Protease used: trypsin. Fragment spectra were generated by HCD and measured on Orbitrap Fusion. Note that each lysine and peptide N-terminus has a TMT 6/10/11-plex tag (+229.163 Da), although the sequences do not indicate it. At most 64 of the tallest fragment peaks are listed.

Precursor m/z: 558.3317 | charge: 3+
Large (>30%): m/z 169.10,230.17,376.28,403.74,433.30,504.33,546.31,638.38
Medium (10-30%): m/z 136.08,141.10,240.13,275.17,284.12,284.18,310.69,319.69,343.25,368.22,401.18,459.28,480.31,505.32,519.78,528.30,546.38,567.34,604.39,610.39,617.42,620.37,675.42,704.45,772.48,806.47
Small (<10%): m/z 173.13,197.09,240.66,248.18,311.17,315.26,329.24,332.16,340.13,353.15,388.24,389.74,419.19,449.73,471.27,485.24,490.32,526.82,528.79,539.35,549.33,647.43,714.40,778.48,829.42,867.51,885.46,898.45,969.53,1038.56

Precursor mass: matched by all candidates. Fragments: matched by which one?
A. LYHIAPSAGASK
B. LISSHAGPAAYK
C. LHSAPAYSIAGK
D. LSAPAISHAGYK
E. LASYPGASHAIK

C = LHSAPAYSIAGK.

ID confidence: 0.99
Labelled peaks:
mz,ion
136.08,immonium Y
141.10,internal-AP-CO
169.10,internal-AP
230.17,cleaved tag
240.13,internal-APA
240.66,b2++
275.17,b3-H2O++
284.18,b3++
310.69,b4-H2O++
315.26,a1+
319.69,b4++
332.16,internal-PAY
343.25,b1+
368.22,b5++
376.28,y1+
403.74,b6++
419.19,internal-PAYS
433.30,y2+
480.31,b2+
504.33,y3+
519.78,b8-H2O++
528.79,b8++
539.35,a3+
549.33,b3-H2O+
567.34,b3+
610.39,a4+
617.42,y4+
620.37,b4-H2O+
638.38,b4+
704.45,y5+
778.48,a6+
806.47,b6+
867.51,y6+
969.53,b7+
1038.56,b8-H2O+